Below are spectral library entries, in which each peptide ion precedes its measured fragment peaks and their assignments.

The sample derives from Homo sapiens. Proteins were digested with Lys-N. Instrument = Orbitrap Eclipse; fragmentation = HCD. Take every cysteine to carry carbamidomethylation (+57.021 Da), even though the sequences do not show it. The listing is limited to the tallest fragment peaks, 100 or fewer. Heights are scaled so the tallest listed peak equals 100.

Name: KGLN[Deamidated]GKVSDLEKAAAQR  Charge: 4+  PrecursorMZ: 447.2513
129.102 100 | 516.287 56 [y5] |
544.786 40 [y10^2+] | 445.253 36 [y4] |
361.024 30 | 374.215 20 [y3] |
594.318 19 [y11^2+] | 644.387 18 [y6] |
229.038 17 | 553.303 15 [y16^3+] |
414.232 12 [b4] | 120.081 11 |
442.994 11 [precursor-NH3^4+] | 240.135 11 |
175.119 10 [y1] | 186.124 10 [b2] |
773.420 10 [y7] | 443.757 10 [y8^2+] |
397.209 9 [b4-NH3] | 599.351 9 [b6] |
322.695 9 [y6^2+] | 744.396 9 [y14^2+] |
458.257 8 [y13^3+] | 443.244 8 [precursor-NH3^4+ 13C] |
501.269 8 [y9^2+] | 136.076 7 |
471.255 7 [b5] | 316.150 7 [int(SDL)] |
343.017 7 | 169.097 7 [b2-NH3] |
645.371 6 | 579.324 6 |
171.113 6 [int(GL)] | 143.119 6 [int(GL-CO)] |
582.332 6 [b6-NH3] | 708.362 5 |
445.324 5 | 487.254 5 |
438.734 5 | 294.492 5 |
627.346 5 [y6-NH3] | 450.745 4 [b9^2+] |
966.146 4 | 141.102 4 [b3-H2O^2+] |
607.319 4 | 1309.284 4 |
1236.737 4 | 359.030 4 |
535.789 4 [y10-H2O^2+] | 349.714 4 [b7^2+] |
302.134 4 [int(VSD)] | 569.308 4 |
1128.770 4 | 1430.635 4 |
314.179 4 [y6-NH3^2+] | 635.860 4 [b12^2+] |
570.321 4 | 159.113 4 |
167.056 3 | 442.470 3 |
129.090 3 | 437.739 3 |
129.092 2
Probability correct: 99%